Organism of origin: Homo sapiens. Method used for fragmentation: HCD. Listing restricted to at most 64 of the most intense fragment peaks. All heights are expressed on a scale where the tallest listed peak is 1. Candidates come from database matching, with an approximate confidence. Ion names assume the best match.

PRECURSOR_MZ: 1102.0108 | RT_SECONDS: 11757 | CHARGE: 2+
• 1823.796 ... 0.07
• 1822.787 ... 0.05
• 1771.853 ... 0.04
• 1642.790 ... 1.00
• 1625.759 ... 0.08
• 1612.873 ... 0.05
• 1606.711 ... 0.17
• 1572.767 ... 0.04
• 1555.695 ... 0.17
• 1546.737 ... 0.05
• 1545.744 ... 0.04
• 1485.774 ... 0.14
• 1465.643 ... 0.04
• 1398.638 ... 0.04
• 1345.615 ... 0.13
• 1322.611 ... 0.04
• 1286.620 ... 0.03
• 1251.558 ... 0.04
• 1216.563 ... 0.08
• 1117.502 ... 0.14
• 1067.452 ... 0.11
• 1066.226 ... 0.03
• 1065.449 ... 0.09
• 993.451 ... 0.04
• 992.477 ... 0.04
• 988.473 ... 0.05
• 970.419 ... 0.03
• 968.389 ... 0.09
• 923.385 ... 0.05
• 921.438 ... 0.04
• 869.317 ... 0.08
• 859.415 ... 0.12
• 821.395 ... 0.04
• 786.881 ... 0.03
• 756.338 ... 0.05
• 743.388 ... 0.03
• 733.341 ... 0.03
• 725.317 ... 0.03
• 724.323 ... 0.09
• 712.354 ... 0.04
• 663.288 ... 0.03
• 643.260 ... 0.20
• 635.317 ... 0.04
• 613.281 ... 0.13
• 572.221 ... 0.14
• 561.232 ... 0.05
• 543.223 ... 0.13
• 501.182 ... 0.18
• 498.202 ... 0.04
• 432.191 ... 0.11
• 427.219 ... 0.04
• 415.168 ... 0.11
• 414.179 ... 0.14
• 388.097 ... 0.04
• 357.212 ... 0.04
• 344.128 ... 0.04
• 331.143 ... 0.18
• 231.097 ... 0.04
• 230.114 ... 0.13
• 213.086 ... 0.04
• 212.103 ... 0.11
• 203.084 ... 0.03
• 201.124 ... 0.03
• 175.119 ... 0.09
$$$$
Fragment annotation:
- 613.28: y(5)
- 712.35: y(6) +V
- 859.42: y(7) +F
- 988.47: y(8) +E
- 1117.50: y(9) +E
- 1216.56: y(10) +V
- 1345.62: y(11) +E
- 1545.74: y(13) +TV
- 1642.79: y(14) +P
- 1771.85: y(15) +E
- 203.08: b(2) +MA
- 331.14: b(3) +Q
- 432.19: b(4) +T
- 561.23: b(5) +E
- 1625.76: y(14)-NH3
- 414.18: b(4)-H2O
- 415.17: b(4)-NH3
- 543.22: b(5)-H2O
- 970.42: b(9)-NH3
- 201.12: TV internal
- 212.10: QT-H2O internal
- 213.09: TE-H2O internal
- 230.11: QT internal
- 231.10: TE internal
- 427.22: EPTV internal
- 1546.74: y(13) 13C
Peptide call: MAQTEPTVEVEEFVYDSTK (0.99)
Calculated mass: 2202.0038 Da | Mass error: +1.5 ppm | Backbone bonds with an ion: 12 of 18 | Source protein: Dedicator of cytokinesis protein 10 (DOCK10, Q96BY6) | Position in protein: 645-663 | Species: Homo sapiens | Precursor neutral mass: 2202.007 Da